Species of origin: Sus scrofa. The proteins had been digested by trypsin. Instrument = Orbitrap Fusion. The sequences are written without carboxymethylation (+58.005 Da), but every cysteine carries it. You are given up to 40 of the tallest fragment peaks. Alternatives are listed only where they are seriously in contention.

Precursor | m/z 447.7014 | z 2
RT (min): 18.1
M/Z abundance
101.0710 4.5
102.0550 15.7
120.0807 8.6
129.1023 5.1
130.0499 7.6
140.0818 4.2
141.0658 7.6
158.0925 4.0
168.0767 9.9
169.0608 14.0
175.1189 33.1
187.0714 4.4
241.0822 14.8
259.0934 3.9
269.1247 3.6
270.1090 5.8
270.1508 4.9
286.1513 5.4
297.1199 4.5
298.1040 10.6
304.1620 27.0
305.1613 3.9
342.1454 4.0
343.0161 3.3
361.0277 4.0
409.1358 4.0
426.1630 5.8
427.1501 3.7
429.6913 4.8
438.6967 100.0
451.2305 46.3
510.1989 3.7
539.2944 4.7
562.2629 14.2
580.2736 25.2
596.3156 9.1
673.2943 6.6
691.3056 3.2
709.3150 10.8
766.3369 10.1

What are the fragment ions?
* 175.1189 = y1
* 304.1620 = y2
* 451.2305 = y3
* 580.2736 = y4
* 709.3150 = y5
* 766.3369 = y6
* 286.1513 = y2-H2O
* 562.2629 = y4-H2O
* 691.3056 = y5-H2O
* 168.0767 = b2-H2O
* 169.0608 = b2-NH3
* 297.1199 = b3-H2O
* 298.1040 = b3-NH3
* 426.1630 = b4-H2O
* 427.1501 = b4-NH3
* 101.0710 = a1
* 158.0925 = a2
* 438.6967 = precursor-H2O 2+
* 187.0714 = internal GE
* 241.0822 = internal EE-H2O
* 259.0934 = internal EE
* 102.0550 = immonium E
* 120.0807 = immonium F

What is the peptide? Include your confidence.
QGEEFER
Confidence: firm, 99%

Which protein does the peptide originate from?
Adenylate kinase isoenzyme 1 (AK1, P00571), residues 101 to 107; it is shared, with other genes numbering 4.